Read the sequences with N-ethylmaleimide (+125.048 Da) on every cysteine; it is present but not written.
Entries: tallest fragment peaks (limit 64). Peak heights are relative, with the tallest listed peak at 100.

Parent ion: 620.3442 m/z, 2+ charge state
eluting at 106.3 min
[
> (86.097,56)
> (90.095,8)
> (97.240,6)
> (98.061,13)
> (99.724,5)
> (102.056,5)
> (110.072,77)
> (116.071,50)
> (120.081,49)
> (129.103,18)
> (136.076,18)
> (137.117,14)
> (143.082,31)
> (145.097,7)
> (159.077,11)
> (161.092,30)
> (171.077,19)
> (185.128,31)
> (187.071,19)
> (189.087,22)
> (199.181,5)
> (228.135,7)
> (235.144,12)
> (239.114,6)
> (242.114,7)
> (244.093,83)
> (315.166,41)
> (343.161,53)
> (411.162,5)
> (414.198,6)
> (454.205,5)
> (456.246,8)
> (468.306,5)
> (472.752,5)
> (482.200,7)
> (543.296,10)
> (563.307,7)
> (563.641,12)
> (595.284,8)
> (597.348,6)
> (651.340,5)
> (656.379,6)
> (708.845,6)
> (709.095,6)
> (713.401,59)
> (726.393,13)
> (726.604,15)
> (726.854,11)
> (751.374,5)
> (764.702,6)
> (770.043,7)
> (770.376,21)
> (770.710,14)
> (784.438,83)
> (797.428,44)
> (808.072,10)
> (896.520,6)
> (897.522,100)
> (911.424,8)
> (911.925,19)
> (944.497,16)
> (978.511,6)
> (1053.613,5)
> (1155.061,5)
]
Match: DAGVIAGLQVMR[Label:13C(6)15N(4)] [99%]
Modifications: a heavy SILAC label on R12; Elemental formula: C46[13C]6H92N12[15N]4O16S; Theoretical neutral mass: 1238.6681 Da; Mass error: +4.7 ppm; Explained intensity: 45%; Bond coverage: 8 of 11; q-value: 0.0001; Organism: Drosophila melanogaster; Neutral mass: 1238.674 Da; Residues whose order the peaks leave open: D1-A2, Q9-M11
Annotated peaks:
- imm L/I, 86.097
- a2, 159.077
- y1, 185.128
- b2, 187.071
- int. QV, 228.135
- b3, 244.093
- a4, 315.166
- b4, 343.161
- b5, 456.246
- y4, 543.296
- y5, 656.379
- y6, 713.401
- y7, 784.438
- y8, 897.522
- y10, 1053.613

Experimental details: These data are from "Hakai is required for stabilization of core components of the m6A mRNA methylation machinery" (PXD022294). The sample analysed here came from Drosophila melanogaster. Sample details: strain: S2R+; material: cells; silac mix: Hakai knockdown (heavy) vs lacZ control knockdown (light), forward. Digestion was done with trypsin. Run on Q Exactive Plus, fragmented with HCD.